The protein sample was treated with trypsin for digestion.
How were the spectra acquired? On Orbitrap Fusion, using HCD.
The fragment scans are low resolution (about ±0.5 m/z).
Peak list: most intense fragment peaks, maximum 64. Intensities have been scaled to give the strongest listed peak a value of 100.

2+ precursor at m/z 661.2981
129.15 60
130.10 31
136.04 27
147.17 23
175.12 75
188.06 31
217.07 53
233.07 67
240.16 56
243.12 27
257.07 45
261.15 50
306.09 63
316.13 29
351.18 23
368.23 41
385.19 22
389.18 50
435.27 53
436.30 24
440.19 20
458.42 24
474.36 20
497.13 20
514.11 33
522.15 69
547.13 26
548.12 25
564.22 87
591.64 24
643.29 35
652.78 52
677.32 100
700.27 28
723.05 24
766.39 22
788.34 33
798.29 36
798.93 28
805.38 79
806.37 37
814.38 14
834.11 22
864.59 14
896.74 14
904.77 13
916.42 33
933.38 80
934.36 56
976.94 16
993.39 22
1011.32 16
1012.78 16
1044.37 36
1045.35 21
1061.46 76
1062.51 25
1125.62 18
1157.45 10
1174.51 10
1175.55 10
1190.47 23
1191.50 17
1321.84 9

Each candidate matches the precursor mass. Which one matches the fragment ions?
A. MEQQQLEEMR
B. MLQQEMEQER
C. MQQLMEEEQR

A
Compare the matched b and y ions: 11 for A, 2 for B and 4 for C.

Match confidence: 0.99
Fragment annotation:
- 175.12: y1+ +R
- 306.09: y2+ +M
- 435.27: y3+ +E
- 564.22: y4+ +E
- 677.32: y5+ +L
- 805.38: y6+ +Q
- 933.38: y7+ +Q
- 1061.46: y8+ +Q
- 1190.47: y9+ +E
- 261.15: b2+ +ME
- 389.18: b3+ +Q
- 547.13: y4-NH3+
- 458.42: y7-H2O++
- 243.12: b2-H2O+
- 233.07: a2+
- 806.37: y6+ isotope
- 934.36: y7+ isotope
- 1062.51: y8+ isotope
- 1191.50: y9+ isotope